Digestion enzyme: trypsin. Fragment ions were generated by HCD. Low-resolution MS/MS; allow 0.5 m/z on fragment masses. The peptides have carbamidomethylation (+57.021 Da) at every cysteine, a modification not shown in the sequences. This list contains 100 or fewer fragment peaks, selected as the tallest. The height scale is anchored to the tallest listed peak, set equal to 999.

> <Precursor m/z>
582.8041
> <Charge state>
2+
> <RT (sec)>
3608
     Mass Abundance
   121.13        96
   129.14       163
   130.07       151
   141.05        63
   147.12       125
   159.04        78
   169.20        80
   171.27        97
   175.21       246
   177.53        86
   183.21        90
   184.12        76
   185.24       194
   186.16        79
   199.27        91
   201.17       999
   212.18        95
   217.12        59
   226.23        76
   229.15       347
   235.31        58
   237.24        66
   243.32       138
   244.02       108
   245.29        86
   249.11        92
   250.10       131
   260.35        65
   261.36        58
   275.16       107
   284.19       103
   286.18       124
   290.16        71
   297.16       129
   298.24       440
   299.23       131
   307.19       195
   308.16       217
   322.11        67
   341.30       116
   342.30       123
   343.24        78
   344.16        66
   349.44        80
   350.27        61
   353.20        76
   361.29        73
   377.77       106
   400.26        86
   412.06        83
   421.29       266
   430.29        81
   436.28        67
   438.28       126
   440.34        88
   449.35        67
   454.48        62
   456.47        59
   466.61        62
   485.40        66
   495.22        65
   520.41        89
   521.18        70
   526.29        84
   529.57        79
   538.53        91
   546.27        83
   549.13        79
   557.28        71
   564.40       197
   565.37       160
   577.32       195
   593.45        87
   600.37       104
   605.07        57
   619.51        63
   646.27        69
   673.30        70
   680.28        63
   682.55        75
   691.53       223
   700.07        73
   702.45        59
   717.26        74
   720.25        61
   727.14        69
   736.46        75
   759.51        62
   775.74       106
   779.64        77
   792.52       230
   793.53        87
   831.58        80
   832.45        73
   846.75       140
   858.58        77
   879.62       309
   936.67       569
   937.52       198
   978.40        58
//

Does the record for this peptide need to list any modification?
Modifications to report: none.

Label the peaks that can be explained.
- 175.21: y1 +R
- 421.29: y3 +FV
- 520.41: y4 +V
- 577.32: y5 +G
- 691.53: y6 +N
- 792.52: y7 +T
- 879.62: y8 +S
- 440.34: y8^2
- 936.67: y9 +G
- 229.15: b2 +DL
- 286.18: b3 +G
- 201.17: a2
- 793.53: y7 isotope
- 937.52: y9 isotope

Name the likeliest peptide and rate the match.
- DLGSTNGVFVR [near certain, 99%]

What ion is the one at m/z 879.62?
m/z 879.62 corresponds to y8, i.e. the last 8 residues (STNGVFVR), charge 1+.

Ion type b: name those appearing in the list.
b2 and b3.